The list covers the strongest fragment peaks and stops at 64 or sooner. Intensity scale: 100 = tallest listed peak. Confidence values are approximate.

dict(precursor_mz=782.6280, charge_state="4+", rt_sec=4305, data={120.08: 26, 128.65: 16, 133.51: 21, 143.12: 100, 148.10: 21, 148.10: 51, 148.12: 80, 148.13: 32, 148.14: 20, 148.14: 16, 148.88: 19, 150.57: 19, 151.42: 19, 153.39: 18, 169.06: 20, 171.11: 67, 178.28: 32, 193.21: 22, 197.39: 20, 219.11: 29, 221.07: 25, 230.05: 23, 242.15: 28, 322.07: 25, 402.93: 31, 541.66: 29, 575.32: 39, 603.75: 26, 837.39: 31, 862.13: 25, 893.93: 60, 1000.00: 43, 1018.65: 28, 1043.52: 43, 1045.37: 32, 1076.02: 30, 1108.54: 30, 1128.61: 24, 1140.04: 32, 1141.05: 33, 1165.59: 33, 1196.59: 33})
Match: GIAFDTMLESYILNSVAGRHDM[+15.9949]DSLAER, probability 90%
Theoretical neutral mass: 3126.4750 Da; Error: +2.5 ppm; Share of listed intensity explained: 31%; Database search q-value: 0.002; Protein: DNA polymerase I (polA, P00582); Residues: 437-464
Annotation:
120.08: Imm-F
143.12: a2
171.11: b2
242.15: b3
575.32: y5
837.39: y7
893.93: y16++
1140.04: y20++
1196.59: y21++

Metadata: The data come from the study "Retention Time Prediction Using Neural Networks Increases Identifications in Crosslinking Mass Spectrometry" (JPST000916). Sampled organism(s): Escherichia coli. The study develops a neural network (xiRT) to predict chromatographic retention times of crosslinked peptides and uses them to rescore crosslink identifications. Data come from a DSS-crosslinked E. coli lysate separated by SEC, SCX, hSAX and reversed-phase chromatography, and from a crosslinked Fanconi anaemia monoubiquitin ligase complex separated by SCX and reversed phase. Experimental condition: material: Fanconi anaemia monoubiquitin ligase complex; extract: SCX fractionation; fraction: SCX 16. Protein digestion was performed with trypsin. Data acquired on Q Exactive.